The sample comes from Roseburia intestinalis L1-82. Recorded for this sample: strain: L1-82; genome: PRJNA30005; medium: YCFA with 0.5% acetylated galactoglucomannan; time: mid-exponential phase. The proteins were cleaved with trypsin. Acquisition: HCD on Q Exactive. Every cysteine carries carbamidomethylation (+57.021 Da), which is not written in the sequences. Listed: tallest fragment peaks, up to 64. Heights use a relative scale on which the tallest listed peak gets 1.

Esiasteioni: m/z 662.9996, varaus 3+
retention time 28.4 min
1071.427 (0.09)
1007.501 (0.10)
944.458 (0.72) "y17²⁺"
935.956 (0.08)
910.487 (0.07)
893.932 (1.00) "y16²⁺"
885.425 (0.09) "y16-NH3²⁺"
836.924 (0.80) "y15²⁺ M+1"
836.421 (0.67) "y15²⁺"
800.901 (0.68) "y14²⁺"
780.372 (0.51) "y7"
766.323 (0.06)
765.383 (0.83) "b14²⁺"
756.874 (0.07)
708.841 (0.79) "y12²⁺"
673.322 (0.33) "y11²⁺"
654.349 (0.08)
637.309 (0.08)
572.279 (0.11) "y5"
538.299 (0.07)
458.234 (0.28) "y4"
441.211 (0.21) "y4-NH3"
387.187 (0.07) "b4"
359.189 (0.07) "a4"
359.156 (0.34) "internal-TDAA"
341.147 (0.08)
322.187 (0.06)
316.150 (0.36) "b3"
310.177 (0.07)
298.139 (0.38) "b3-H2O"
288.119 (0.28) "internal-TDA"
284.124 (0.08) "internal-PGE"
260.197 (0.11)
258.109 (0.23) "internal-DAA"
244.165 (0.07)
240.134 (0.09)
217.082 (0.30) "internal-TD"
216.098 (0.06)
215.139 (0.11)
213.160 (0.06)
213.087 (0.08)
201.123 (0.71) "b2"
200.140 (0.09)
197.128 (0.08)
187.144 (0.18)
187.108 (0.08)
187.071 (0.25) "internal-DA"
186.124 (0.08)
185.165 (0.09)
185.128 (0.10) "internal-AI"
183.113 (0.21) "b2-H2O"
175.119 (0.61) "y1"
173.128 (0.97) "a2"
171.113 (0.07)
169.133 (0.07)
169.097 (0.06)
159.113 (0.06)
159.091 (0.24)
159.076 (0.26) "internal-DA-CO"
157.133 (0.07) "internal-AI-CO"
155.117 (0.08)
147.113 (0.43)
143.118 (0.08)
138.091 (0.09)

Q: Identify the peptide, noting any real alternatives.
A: VTDAAIAFFRDHANPGER - high, 99%

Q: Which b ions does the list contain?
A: b2, b3, b4 and b14.

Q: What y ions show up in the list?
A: y1, y4, y5, y7, y11, y12, y14, y15, y16 and y17.

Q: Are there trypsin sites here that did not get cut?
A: 1, located after R10.